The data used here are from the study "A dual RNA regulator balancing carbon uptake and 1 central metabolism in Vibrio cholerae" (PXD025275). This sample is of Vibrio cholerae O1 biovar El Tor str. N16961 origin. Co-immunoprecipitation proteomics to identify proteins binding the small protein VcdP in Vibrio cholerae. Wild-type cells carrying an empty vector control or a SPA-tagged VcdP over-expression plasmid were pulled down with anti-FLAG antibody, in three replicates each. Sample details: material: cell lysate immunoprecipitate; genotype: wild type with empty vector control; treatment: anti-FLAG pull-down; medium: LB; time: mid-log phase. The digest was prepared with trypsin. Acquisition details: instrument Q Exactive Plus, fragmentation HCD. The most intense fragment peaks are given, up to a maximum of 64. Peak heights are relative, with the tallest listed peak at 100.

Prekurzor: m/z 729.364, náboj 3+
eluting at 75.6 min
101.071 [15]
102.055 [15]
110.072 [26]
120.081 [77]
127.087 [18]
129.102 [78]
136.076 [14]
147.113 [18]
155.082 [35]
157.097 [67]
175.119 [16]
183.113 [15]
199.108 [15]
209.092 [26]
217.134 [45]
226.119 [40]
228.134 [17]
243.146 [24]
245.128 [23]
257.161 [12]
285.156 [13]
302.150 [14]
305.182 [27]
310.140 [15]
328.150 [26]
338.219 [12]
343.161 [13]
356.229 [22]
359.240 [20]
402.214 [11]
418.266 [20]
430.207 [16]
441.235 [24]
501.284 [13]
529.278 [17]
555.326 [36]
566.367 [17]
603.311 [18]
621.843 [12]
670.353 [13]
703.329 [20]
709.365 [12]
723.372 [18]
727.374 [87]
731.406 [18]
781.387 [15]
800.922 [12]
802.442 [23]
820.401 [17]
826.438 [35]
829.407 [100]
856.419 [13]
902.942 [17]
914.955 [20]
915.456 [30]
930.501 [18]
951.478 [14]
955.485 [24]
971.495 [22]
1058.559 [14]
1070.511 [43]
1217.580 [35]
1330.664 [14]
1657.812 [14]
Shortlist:
* VGAGPFPTELFDEVGDHLGTK, probability 0.99
Modifications: none; Monoisotopic mass: 2185.0691 Da; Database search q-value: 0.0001; Source protein: Adenylosuccinate synthetase (purA, Q9KNX8); Position in protein: 274-294; Taxon: Vibrio cholerae; Measured neutral mass: 2185.070 Da; Residues the ladder does not order: V1-G2, P7-T8, V14-G15, G19-T20
Assignments: y15²⁺ 829.407, b8 727.374, a2 129.102, imm F 120.081, b2 157.097, internal PF-CO 217.134, y10 1070.511, internal AGP 226.119, y5 555.326, y8 826.438, internal GP 155.082, y11 1217.580, y3 305.182, internal PTE 328.150, imm H 110.072, y9 955.485, internal PTEL 441.235, internal PF 245.128, internal PTELFD 703.329, y4 418.266, y1 147.113, internal GP-CO 127.087, b6 529.278, y15-H2O²⁺ 820.401, y16²⁺ 902.942, b3 228.134, internal PT 199.108, imm E 102.055, internal PTE-H2O 310.140, y12 1330.664, y15 1657.812, internal GPF 302.150, b9 856.419, y6 670.353, a6 501.284, b4 285.156, b8-H2O 709.365, a4 257.161